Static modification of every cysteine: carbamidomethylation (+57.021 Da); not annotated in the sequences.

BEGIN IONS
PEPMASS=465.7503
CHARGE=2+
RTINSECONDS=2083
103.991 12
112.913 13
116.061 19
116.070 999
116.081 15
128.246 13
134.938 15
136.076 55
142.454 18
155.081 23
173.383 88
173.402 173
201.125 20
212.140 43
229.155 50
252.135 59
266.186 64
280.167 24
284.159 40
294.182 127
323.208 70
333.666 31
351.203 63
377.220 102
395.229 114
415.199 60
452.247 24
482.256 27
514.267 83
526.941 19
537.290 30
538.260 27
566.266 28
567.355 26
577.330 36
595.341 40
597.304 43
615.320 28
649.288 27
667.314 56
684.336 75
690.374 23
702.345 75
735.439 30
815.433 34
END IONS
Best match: YGPPVTSLP - very strong, 99%
Modifications: none
Intensity explained: 64%
Bonds covered: 5 of 8
From protein: Inner membrane protein YhaI (yhaI, A0A0D8FU62)
Position in protein: 154-162
Protein's organism: Ferrimicrobium acidiphilum
Measured neutral mass: 929.486 Da
Identified fragments: {"116.070": "y1", "294.182": "int PPV", "395.229": "int PPVT", "514.267": "b5", "702.345": "b7", "684.336": "b7-H2O", "351.203": "int GPPV", "415.199": "b4", "252.135": "int GPP", "136.076": "imm(Y)", "229.155": "y2", "597.304": "b6-H2O", "595.341": "y6-H2O", "815.433": "b8", "615.320": "b6", "155.081": "int GP", "201.125": "int VT"}

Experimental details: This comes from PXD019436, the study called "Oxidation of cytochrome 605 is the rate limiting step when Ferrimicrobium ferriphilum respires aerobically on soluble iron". The sample analysed here came from Ferrimicrobium acidiphilum DSM 19497. Sample details: run type: fraction series; strain: DSM 19497; material: cells; fraction: basic reverse phase fraction 07. Protease for the digest: trypsin. The fragmentation method was HCD, and the measurements were made on Orbitrap Fusion.